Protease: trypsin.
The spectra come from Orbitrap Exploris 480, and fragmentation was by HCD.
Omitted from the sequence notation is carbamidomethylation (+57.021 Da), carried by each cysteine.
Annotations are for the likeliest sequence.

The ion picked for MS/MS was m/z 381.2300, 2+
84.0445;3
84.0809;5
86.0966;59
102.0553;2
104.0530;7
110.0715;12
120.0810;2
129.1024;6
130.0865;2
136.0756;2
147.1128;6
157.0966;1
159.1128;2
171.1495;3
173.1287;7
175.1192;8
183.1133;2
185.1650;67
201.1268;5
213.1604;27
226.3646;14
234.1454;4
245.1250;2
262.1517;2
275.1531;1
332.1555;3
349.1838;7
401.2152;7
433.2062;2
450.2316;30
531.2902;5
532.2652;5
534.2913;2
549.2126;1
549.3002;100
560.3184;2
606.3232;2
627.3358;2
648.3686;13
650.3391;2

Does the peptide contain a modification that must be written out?
No.

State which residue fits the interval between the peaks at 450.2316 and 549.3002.
For a gap of 99.0686, the match is valine (V), with residue mass 99.0684.

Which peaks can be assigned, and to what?
mz,ion
86.0966,immonium L/I
175.1192,y1
185.1650,a2
213.1604,b2
245.1250,y2-17
262.1517,y2
275.1531,y5(2+)
332.1555,y3-17
349.1838,y3
433.2062,y4-17
450.2316,y4
531.2902,y5-18
549.3002,y5
648.3686,y6

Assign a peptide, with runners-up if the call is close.
* LVVTSSR (99%)

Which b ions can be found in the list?
b2.

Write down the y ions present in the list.
y1, y2, y3, y4, y5 and y6.